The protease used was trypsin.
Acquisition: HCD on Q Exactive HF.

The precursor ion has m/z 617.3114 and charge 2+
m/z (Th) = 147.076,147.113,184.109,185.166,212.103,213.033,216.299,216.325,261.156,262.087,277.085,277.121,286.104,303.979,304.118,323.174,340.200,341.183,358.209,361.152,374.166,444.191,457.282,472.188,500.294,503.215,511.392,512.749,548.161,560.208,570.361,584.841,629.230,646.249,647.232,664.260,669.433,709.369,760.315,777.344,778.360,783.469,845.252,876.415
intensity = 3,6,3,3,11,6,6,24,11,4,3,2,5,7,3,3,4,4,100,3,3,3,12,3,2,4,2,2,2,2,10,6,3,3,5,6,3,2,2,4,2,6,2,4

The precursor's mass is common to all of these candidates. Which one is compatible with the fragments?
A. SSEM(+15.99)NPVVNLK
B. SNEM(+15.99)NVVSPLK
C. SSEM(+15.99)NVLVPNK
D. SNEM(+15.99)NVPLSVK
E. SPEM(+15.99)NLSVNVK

SSEM(+15.99)NVLVPNK, choice C.

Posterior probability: 0.99
Peak identities: 147.113: y1+ | 261.156: y2+ | 358.209: y3+ | 457.282: y4+ | 570.361: y5+ | 669.433: y6+ | 783.469: y7+ | 304.118: b3+ | 664.260: b6+ | 777.344: b7+ | 876.415: b8+ | 340.200: y3-H2O+ | 341.183: y3-NH3+ | 286.104: b3-H2O+ | 548.161: b5-NH3+ | 646.249: b6-H2O+ | 647.232: b6-NH3+ | 760.315: b7-NH3+ | 147.076: a2+ | 184.109: int(PN-CO) | 212.103: int(PN) | 262.087: int(M(+15.99)N) | 277.085: int(EM(+15.99)) | 361.152: int(M(+15.99)NV)